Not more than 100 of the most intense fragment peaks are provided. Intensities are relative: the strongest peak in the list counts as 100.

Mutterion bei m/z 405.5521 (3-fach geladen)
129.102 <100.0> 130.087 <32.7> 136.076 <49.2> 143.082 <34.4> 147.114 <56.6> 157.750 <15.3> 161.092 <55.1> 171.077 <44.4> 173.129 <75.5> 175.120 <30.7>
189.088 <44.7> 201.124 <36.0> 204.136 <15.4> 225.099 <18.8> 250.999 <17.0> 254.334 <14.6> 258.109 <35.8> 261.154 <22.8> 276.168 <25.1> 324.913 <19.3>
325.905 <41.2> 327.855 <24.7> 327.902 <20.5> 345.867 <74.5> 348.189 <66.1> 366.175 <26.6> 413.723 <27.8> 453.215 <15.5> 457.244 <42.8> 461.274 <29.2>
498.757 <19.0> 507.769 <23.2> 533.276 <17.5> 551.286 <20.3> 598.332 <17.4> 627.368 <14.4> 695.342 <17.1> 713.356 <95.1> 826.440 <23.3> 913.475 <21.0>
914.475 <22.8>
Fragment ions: 129.102 y1-18; 130.087 y1-17; 147.114 y1; 161.092 internal-ST-28; 171.077 internal-ST-18; 173.129 a2; 189.088 internal-ST; 201.124 b2; 204.136 y2; 261.154 y3; 348.189 y4; 413.723 y8^2; 457.244 y9^2; 461.274 y5; 498.757 y10-18^2; 507.769 y10^2; 551.286 y11^2; 598.332 y6; 695.342 y7-18; 713.356 y7; 826.440 y8; 913.475 y9; 914.475 y9 isotope
Best hit: ISTSIDHISGGK
Probability: 99%
Modified residues: none
Molecular formula: C51H87N15O19
Calculated monoisotopic mass: 1213.6303 Da
Intensity explained: 65%
Bond coverage: 11 of 11
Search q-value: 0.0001

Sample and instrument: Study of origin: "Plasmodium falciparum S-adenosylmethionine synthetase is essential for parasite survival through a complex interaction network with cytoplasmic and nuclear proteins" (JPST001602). Sample conditions: organism: Plasmodium falciparum; strain: NF54; extract: streptavidin pull-down of biotinylated proteins; method: nanoLC-MS/MS Orbitrap Exploris 480 DDA positive mode. Cleaved with trypsin. Fragmentation method: HCD.